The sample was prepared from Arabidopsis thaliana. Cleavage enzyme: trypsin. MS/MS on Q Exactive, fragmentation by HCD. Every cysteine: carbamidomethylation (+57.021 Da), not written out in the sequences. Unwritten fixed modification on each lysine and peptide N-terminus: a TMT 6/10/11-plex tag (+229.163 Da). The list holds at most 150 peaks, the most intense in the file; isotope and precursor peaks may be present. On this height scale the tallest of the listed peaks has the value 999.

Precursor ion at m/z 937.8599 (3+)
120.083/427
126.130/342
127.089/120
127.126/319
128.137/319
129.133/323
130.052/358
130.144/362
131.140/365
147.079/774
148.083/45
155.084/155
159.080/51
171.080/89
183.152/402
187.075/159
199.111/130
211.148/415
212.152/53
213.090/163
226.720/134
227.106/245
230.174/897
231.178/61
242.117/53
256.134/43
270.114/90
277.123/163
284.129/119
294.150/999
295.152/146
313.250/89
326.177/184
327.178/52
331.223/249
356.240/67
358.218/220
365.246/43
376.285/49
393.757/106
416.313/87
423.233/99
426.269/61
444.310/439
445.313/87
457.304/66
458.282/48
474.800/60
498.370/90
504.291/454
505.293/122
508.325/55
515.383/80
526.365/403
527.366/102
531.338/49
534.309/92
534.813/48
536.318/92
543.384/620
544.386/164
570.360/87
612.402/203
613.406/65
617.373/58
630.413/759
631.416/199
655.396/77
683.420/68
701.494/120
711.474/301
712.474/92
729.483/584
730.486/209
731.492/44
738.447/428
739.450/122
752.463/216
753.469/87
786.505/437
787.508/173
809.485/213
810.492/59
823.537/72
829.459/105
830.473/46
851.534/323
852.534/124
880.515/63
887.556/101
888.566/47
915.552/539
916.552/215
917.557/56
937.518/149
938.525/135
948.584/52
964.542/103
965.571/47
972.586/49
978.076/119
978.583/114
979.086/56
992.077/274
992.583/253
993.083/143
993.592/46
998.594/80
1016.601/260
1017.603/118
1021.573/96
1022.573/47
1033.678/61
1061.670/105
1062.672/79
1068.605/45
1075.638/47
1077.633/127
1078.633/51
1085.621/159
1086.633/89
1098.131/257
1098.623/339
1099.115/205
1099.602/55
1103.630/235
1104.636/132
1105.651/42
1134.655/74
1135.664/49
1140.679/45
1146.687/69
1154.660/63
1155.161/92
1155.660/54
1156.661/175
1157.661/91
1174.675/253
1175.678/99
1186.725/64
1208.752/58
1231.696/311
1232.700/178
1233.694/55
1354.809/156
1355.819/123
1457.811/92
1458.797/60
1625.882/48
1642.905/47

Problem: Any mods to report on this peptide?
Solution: No reportable modification.

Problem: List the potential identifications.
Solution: TIVSVGETSAGPEPAKPDLPIFQ
ID confidence: probable
Alternative assignments: none in contention

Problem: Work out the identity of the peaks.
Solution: 147.08 -> y1 +Q; 294.15 -> y2 +F; 504.29 -> y4 +PI; 617.37 -> y5 +L; 829.46 -> y7 +PD; 1186.73 -> y8 +K; 1354.81 -> y10 +PA; 331.22 -> b1 +T; 444.31 -> b2 +I; 543.38 -> b3 +V; 630.41 -> b4 +S; 729.48 -> b5 +V; 786.51 -> b6 +G; 915.55 -> b7 +E; 1016.60 -> b8 +T; 1103.63 -> b9 +S; 1174.68 -> b10 +A; 1231.70 -> b11 +G; 1625.88 -> b15; 992.08 -> b16^2+ +K; 1098.13 -> b18^2+ +PD; 1154.66 -> b19^2+ +L; 277.12 -> y2-17; 612.40 -> b4-18; 711.47 -> b5-18; 998.59 -> b8-18; 1085.62 -> b9-18; 1156.66 -> b10-18; 416.31 -> a2; 515.38 -> a3; 701.49 -> a5; 887.56 -> a7; 1075.64 -> a9; 1146.69 -> a10; 127.09 -> int GP-28; 155.08 -> int GP; 159.08 -> int SA; 183.15 -> int LP-28; 187.08 -> int GE; 199.11 -> int PE-28; 211.15 -> int LP; 213.09 -> int PD; 227.11 -> int PE; 284.13 -> int GPE; 326.18 -> int PDL; 358.22 -> int PIF; 423.23 -> int PDLP; 526.37 -> int PAK; 536.32 -> int PDLPI; 570.36 -> int KPD; 738.45 -> int PAKPD; 752.46 -> int PEPAK; 851.53 -> int PAKPDL; 120.08 -> F immonium; 230.17 -> intact tag; 126.13 -> tag reporter; 127.13 -> tag reporter; 128.14 -> tag reporter; 129.13 -> tag reporter; 130.14 -> tag reporter; 131.14 -> tag reporter; 148.08 -> y1 13C; 212.15 -> int LP 13C; 231.18 -> intact tag 13C; 295.15 -> y2 13C; 327.18 -> int PDL 13C; 445.31 -> b2 13C; 505.29 -> y4 13C; 527.37 -> int PAK 13C; 544.39 -> b3 13C; 613.41 -> b4-18 13C; 631.42 -> b4 13C; 712.47 -> b5-18 13C; 730.49 -> b5 13C; 731.49 -> b5 13C2; 739.45 -> int PAKPD 13C; 753.47 -> int PEPAK 13C; 787.51 -> b6 13C; 830.47 -> y7 13C; 852.53 -> int PAKPDL 13C; 888.57 -> a7 13C; 916.55 -> b7 13C; 917.56 -> b7 13C2; 992.58 -> b16^2+ 13C; 993.08 -> b16^2+ 13C2; 993.59 -> b16^2+ 13C3; 1017.60 -> b8 13C; 1086.63 -> b9-18 13C; 1098.62 -> b18^2+ 13C; 1099.12 -> b18^2+ 13C2; 1099.60 -> b18^2+ 13C3; 1104.64 -> b9 13C; 1105.65 -> b9 13C2; 1155.16 -> b19^2+ 13C; 1155.66 -> b19^2+ 13C2; 1157.66 -> b10-18 13C; 1175.68 -> b10 13C; 1232.70 -> b11 13C; 1233.69 -> b11 13C2; 1355.82 -> y10 13C

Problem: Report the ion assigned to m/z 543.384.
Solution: Ion b3 is the peak at m/z 543.384: the first 3 residues (TIV), charge 1+.

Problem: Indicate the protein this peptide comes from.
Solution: Probable pyridoxal 5'-phosphate synthase subunit PDX2 (PDX2, Q8LAD0), residues 233 to 255.

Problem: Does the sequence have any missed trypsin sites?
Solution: Missed cleavages: none.

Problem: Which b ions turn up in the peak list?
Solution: b1, b2, b3, b4, b5, b6, b7, b8, b9, b10, b11, b15, b16, b18 and b19.